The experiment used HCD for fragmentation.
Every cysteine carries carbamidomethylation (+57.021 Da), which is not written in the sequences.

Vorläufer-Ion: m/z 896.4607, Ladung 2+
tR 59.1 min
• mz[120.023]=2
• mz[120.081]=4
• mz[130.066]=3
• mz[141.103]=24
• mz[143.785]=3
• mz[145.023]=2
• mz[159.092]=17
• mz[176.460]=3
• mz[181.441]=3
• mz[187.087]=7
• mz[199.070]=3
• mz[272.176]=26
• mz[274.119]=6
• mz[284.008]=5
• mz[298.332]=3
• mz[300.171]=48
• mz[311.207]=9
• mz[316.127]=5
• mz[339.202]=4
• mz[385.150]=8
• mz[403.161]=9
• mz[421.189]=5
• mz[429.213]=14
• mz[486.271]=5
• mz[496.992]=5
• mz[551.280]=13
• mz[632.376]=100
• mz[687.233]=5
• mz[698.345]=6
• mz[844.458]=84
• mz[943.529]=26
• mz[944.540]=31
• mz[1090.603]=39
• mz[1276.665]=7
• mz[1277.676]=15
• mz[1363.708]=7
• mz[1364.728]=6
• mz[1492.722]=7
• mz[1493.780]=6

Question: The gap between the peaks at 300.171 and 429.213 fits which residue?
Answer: The distance between the peaks is 129.042, which fits the residue mass of glutamate (E), 129.043.

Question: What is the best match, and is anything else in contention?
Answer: LWESWFVPDPAGIFK
Confidence: secure, 99%

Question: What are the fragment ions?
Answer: 632.376 [y6], 844.458 [y8 +PD], 943.529 [y9 +V], 1090.603 [y10 +F], 1276.665 [y11 +W], 1363.708 [y12 +S], 300.171 [b2 +LW], 429.213 [b3 +E], 272.176 [a2], 274.119 [int. SW], 316.127 [int. WE], 339.202 [int. PAGI], 385.150 [int. WES-H2O], 403.161 [int. WES], 421.189 [int. SWF], 486.271 [int. PAGIF], 551.280 [int. PDPAGI], 120.081 [imm(F)], 159.092 [imm(W)]